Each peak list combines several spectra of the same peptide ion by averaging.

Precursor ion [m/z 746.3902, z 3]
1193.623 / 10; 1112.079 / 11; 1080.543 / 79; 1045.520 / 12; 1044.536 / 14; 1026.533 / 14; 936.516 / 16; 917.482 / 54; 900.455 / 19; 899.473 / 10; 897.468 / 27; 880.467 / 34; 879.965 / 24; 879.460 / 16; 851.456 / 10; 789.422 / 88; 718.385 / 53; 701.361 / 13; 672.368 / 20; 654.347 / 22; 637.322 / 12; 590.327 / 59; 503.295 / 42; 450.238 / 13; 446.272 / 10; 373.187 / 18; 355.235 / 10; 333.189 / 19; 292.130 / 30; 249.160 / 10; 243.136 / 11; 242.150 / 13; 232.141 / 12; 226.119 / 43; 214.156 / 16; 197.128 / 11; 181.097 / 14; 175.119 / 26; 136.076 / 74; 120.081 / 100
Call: QLLETSPQFIYQAQSGLTGR, probability 99%
Modified residues: none
Chemical formula: C99H157N27O32
Calculated monoisotopic mass: 2236.1488 Da
Matched intensity: 84%
Backbone bonds with an ion: 14 of 19
From protein: Membrane protein insertase YidC (yidC, P25714)
Organism: Escherichia coli
Residues the ladder does not order: Q1-L2, E4-Q8
Matched peaks: 120.081 = immonium F, 136.076 = immonium Y, 175.119 = y1, 214.156 = a2, 226.119 = int. PQ, 232.141 = y2, 242.150 = b2, 243.136 = int. LE, 292.130 = int. YQ, 333.189 = y3, 355.235 = b3, 373.187 = int. PQF, 446.272 = y4, 450.238 = y9-H2O²⁺, 503.295 = y5, 590.327 = y6, 654.347 = b6-H2O, 701.361 = y7-NH3, 718.385 = y7, 789.422 = y8, 879.460 = b8-H2O, 897.468 = b8, 899.473 = y9-H2O, 900.455 = y9-NH3, 917.482 = y9, 1026.533 = b9-H2O, 1044.536 = b9, 1080.543 = y10, 1193.623 = y11

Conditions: The sample under study is from Escherichia coli. Method used for fragmentation: HCD.